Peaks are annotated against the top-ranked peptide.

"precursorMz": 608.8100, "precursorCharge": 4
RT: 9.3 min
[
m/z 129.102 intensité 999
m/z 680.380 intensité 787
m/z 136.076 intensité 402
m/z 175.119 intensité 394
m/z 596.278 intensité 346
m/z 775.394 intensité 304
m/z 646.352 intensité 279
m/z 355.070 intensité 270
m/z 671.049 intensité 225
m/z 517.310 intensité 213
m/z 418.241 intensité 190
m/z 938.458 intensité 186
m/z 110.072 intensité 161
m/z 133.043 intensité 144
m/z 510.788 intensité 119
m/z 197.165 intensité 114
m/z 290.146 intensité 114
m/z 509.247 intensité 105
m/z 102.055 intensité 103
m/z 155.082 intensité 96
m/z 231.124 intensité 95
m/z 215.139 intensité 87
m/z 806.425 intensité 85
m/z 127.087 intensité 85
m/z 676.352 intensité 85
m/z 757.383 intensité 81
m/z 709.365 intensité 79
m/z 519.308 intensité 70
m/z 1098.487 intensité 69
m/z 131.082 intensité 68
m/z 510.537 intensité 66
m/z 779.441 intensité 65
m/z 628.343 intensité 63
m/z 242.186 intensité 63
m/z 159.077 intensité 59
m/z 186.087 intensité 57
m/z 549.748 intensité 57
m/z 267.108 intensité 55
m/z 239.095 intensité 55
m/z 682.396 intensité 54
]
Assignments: 175.119 y_1 +R | 290.146 y_2 +D | 418.241 y_3 +K | 517.310 y_4 +V | 646.352 y_5 +E | 775.394 y_6 +E | 938.458 y_7 +Y | 1098.487 y_8 +C(cam) | 549.748 y_8++ | 242.186 b_2 +KL | 628.343 y_5-H2O | 757.383 y_6-H2O | 102.055 imm. E | 110.072 imm. H | 133.043 imm. C(cam) | 136.076 imm. Y
Candidate sequences: {"KLTGIKHELQAN(deam)C(cam)YEEVKDR": 0.60, "KLTGIKHELQ(deam)ANC(cam)YEEVKDR": 0.30, "another sequence or form": 0.10}
The fragments leave the site open.
Protein match: Cofilin-1 (CFL1, P23528)
Protein positions: 127-146
Taxon: Homo sapiens
Observed mass: 2431.211 Da

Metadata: The sample analysed here came from Homo sapiens. Supernatant of stimulated PBMCs, analysed by LC-MS/MS on a Q Exactive; technical injections a and b per donor. Sample conditions: material: PBMC supernatant (secretome). The enzyme used for digestion was trypsin. The data were collected using HCD fragmentation.